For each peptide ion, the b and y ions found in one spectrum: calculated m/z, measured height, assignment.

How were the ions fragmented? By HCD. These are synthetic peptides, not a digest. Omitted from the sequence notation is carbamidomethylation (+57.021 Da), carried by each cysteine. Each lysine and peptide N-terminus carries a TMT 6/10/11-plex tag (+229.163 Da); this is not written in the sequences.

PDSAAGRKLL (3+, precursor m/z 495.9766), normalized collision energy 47
132.102;14 y1+
245.186;6 y2+
442.250;100 b2+
442.743;10 b7++
443.805;4 y6++
479.324;5 y7++
522.840;37 y8++
529.282;72 b3+
580.353;6 y9++
600.319;60 b4+
602.444;23 y3+
671.356;15 b5+
728.378;13 b6+
884.479;13 b7+
957.641;3 y7+
1044.673;3 y8+
1159.700;8 y9+

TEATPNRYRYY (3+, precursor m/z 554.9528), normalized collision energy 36
182.081;14 y1+
331.218;10 b1+
345.145;8 y2+
410.709;3 y5++
460.260;74 b2+
467.730;1 y6++
500.275;21 b7++
516.257;10 y7++
531.298;100 b3+
566.780;4 y8++
581.806;6 b8++
602.299;31 y9++
632.345;54 b4+
659.857;2 b9++
664.309;24 y4+
666.820;9 y10++
843.441;3 b6+
1031.506;2 y7+

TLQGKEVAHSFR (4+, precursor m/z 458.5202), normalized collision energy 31
175.119;12 y1+
273.643;36 y4++
309.161;11 y5++
322.187;6 y2+
331.218;13 b1+
358.696;6 y6++
409.219;50 y3+
420.573;1 y9+++
444.302;26 b2+
474.954;5 b9+++
493.824;44 b5++
500.954;2 y11+++
503.965;3 b10+++
546.278;50 y4+
552.987;3 b11+++
558.345;100 b6++
572.361;5 b3+
601.846;3 y8++
607.879;39 b7++
617.315;44 y5+
630.357;16 y9++
643.398;51 b8++
694.386;5 y10++
716.384;9 y6+
750.928;2 y11++
845.426;6 y7+

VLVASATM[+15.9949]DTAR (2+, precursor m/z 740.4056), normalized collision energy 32
175.119;44 y1+
246.156;17 y2+
329.239;100 b1+
347.204;95 y3+
442.323;81 b2+
462.231;9 y4+
541.391;64 b3+
612.428;40 b4+
770.497;20 b6+
868.383;12 y8+
871.545;15 b7+
939.420;27 y9+
1038.488;21 y10+
1133.607;18 b9+
1151.573;24 y11+

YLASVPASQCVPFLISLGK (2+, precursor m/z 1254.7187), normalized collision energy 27
376.276;7 y1+
393.234;6 b1+
433.297;13 y2+
506.318;12 b2+
546.381;5 y3+
577.355;16 b3+
633.413;20 y4+
664.387;21 b4+
763.455;100 b5+
859.581;3 y6+
873.495;11 y14++
923.029;2 y15++
931.545;4 b7+
1006.650;1 y7+
1018.577;4 b8+
1058.605;1 y18++
1103.703;27 y8+
1146.636;4 b9+
1202.771;3 y9+
1306.666;2 b10+
1362.802;4 y10+
1405.735;11 b11+
1490.860;2 y11+
1577.892;2 y12+
1649.856;1 b13+
1745.982;27 y14+
1876.024;1 b15+
1932.083;1 y16+

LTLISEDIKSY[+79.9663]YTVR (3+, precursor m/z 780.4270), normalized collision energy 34
175.119;53 y1+
274.187;9 y2+
343.254;28 b1+
375.235;5 y3+
444.302;15 b2+
538.298;3 y4+
557.386;18 b3+
613.313;11 y7++
669.855;100 y8++
670.470;17 b4+
727.368;13 y9++
736.460;27 b9++
757.502;5 b5+
791.889;2 y10++
835.405;10 y11++
868.360;8 y6+
886.545;5 b6+
891.947;7 y12++
901.491;3 b11++
948.490;4 y13++
983.023;5 b12++
999.013;13 y14++
1001.572;25 b7+
1033.547;5 b13++
1083.081;10 b14++
1114.656;1 b8+

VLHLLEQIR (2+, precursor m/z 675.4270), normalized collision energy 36
175.119;53 y1+
288.203;7 y2+
329.239;90 b1+
346.736;37 b4++
403.279;11 b5++
416.262;35 y3+
442.323;62 b2+
467.800;38 b6++
531.829;64 b7++
545.304;7 y4+
579.382;39 b3+
658.388;28 y5+
692.466;41 b4+
771.472;49 y6+
805.550;11 b5+
908.531;62 y7+
934.592;29 b6+
1021.615;100 y8+
1062.651;12 b7+

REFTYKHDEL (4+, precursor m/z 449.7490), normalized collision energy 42
132.102;17 y1+
193.639;10 b1++
258.161;12 b2++
331.695;5 b3++
382.219;25 b4++
428.589;100 b6+++
463.750;21 b5++
474.275;14 b7+++
512.617;20 b8+++
642.379;19 b6++
662.382;2 b3+
763.430;5 b4+
870.488;1 y5+
926.493;7 b5+

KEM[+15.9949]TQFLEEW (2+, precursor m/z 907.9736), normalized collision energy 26
205.097;4 y1+
334.140;3 y2+
463.182;2 y3+
546.810;8 b5++
576.266;2 y4+
587.428;3 b1+
620.344;24 b6++
676.886;37 b7++
716.471;3 b2+
723.335;1 y5+
741.407;68 b8++
805.929;100 b9++
863.506;2 b3+
964.554;2 b4+
1092.612;5 b5+
1239.681;6 b6+
1352.765;5 b7+
1481.807;5 b8+
1610.850;2 b9+